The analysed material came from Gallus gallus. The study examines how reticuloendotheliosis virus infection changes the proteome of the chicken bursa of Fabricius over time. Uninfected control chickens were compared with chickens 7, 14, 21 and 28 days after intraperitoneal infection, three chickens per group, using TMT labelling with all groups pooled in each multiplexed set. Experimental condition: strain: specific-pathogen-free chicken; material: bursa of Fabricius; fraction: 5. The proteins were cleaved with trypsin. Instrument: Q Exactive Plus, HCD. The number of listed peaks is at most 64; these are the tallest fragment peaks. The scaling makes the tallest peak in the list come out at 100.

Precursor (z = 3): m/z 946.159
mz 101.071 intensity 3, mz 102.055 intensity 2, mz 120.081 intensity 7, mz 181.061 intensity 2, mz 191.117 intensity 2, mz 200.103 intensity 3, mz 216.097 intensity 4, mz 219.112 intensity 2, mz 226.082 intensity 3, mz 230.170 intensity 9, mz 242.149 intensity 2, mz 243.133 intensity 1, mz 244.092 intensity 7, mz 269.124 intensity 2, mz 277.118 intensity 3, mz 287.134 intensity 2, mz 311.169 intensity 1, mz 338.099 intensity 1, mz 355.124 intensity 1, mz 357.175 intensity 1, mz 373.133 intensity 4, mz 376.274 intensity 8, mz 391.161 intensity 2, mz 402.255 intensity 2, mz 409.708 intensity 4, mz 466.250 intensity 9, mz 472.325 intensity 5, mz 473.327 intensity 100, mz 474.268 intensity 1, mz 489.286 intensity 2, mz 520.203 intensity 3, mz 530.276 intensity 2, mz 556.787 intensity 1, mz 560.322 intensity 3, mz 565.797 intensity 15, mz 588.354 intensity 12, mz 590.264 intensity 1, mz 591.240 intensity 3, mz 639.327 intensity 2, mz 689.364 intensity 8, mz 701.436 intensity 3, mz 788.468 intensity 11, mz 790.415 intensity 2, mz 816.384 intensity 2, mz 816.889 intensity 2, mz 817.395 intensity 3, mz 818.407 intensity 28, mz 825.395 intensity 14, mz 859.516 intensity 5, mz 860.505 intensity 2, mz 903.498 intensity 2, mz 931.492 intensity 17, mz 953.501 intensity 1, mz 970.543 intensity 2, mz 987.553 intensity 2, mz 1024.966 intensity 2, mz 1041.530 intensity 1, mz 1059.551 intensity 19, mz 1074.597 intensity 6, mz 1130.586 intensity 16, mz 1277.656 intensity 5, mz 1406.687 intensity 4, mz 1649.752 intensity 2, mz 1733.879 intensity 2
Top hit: (tmt)-TASAEEIQAFENELSQASIDPK(tmt), 0.99
Molecular formula: C117[13C]8H200N28[15N]2O44
Monoisotopic mass: 2835.4544 Da
Share of listed intensity explained: 79%
Bonds covered: 16 of 21
Source protein: Phospholipase A-2-activating protein (PLAA, A0A8V0XVG5)
Residues: 354-375
Protein's organism: Gallus gallus
Precursor neutral mass: 2835.455 Da
Stretches of unproven order: T1-A2, N12-L14, S15-A17
Annotated peaks:
mz 101.071 intensity 3 = immonium Q, mz 102.055 intensity 2 = immonium E, mz 120.081 intensity 7 = immonium F, mz 181.061 intensity 2 = unknown, mz 191.117 intensity 2 = int AF-CO, mz 200.103 intensity 3 = int QA, mz 216.097 intensity 4 = int SQ, mz 219.112 intensity 2 = int AF, mz 226.082 intensity 3 = int EN-H2O, mz 230.170 intensity 9 = intact tag, mz 242.149 intensity 2 = int IQ, mz 243.133 intensity 1 = int EI, mz 244.092 intensity 7 = int EN, mz 269.124 intensity 2 = int SQA-H2O, mz 277.118 intensity 3 = int FE, mz 287.134 intensity 2 = int SQA, mz 311.169 intensity 1 = unknown, mz 338.099 intensity 1 = unknown, mz 355.124 intensity 1 = int ENE-H2O, mz 357.175 intensity 1 = int NEL, mz 373.133 intensity 4 = int ENE, mz 376.274 intensity 8 = y1, mz 391.161 intensity 2 = int FEN, mz 402.255 intensity 2 = b2, mz 409.708 intensity 4 = unknown, mz 466.250 intensity 9 = unknown, mz 472.325 intensity 5 = unknown, mz 473.327 intensity 100 = y2, mz 474.268 intensity 1 = unknown, mz 489.286 intensity 2 = b3, mz 520.203 intensity 3 = int FENE, mz 530.276 intensity 2 = unknown, mz 556.787 intensity 1 = unknown, mz 560.322 intensity 3 = b4, mz 565.797 intensity 15 = unknown, mz 588.354 intensity 12 = y3, mz 590.264 intensity 1 = unknown, mz 591.240 intensity 3 = unknown, mz 639.327 intensity 2 = unknown, mz 689.364 intensity 8 = b5, mz 701.436 intensity 3 = y4, mz 788.468 intensity 11 = y5, mz 790.415 intensity 2 = a6, mz 816.384 intensity 2 = unknown, mz 816.889 intensity 2 = unknown, mz 817.395 intensity 3 = unknown, mz 818.407 intensity 28 = b6, mz 825.395 intensity 14 = unknown, mz 859.516 intensity 5 = unknown, mz 860.505 intensity 2 = unknown, mz 903.498 intensity 2 = a7, mz 931.492 intensity 17 = b7, mz 953.501 intensity 1 = unknown, mz 970.543 intensity 2 = y7-NH3, mz 987.553 intensity 2 = unknown, mz 1024.966 intensity 2 = unknown, mz 1041.530 intensity 1 = b8-H2O, mz 1059.551 intensity 19 = b8, mz 1074.597 intensity 6 = y8, mz 1130.586 intensity 16 = b9, mz 1277.656 intensity 5 = b10, mz 1406.687 intensity 4 = b11, mz 1649.752 intensity 2 = unknown, mz 1733.879 intensity 2 = unknown